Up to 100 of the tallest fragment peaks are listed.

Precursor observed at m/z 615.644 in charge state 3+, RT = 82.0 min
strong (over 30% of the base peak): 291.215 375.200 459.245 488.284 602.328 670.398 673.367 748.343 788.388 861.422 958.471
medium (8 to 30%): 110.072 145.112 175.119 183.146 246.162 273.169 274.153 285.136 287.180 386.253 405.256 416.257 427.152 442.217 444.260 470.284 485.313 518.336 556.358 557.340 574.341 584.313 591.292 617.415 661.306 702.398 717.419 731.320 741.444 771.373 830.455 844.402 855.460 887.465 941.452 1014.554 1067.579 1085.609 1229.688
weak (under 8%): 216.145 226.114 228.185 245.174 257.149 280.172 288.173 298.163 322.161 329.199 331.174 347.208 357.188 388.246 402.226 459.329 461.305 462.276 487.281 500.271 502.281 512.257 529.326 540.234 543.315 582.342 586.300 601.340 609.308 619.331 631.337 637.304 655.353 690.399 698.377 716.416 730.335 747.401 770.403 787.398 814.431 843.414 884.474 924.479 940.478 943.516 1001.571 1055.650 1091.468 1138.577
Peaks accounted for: 175.12 (y1 +R); 459.25 (y3 +HF); 661.31 (y5 +SD); 748.34 (y6 +S); 861.42 (y7 +L); 958.47 (y8 +P); 274.15 (b1 +[iTRAQ4plex]-E); 375.20 (b2 +T); 488.28 (b3 +L); 602.33 (b4 +N); 673.37 (b5 +A); 788.39 (b6 +D); 887.47 (b7 +V); 442.22 (y3-NH3); 730.34 (y6-H2O); 731.32 (y6-NH3); 843.41 (y7-H2O); 844.40 (y7-NH3); 940.48 (y8-H2O); 941.45 (y8-NH3); 357.19 (b2-H2O); 584.31 (b4-H2O); 655.35 (b5-H2O); 771.37 (b6-NH3); 246.16 (a1); 347.21 (a2); 285.14 (int(HF)); 110.07 (imm H)
Interpretation: [iTRAQ4plex]-ETLNADVPLSSDHFR (confidence 99%)
PTMs: an iTRAQ 4-plex tag on the N-terminus
Monoisotopic mass: 1843.9186 Da
Share of listed intensity explained: 50%
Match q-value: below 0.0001
Organism: Acidithiobacillus ferrooxidans
Precursor neutral mass: 1843.910 Da

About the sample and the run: Taxon: Acidithiobacillus ferrooxidans ATCC 53993. Recorded for this sample: strain: ATCC 53993; material: cells; itraq mix: control (114), adapted to 100 mM CdSO4 (115), 60 min shock in 75 mM CdSO4 (116). Digest: trypsin. Instrument for these spectra: TripleTOF 5600.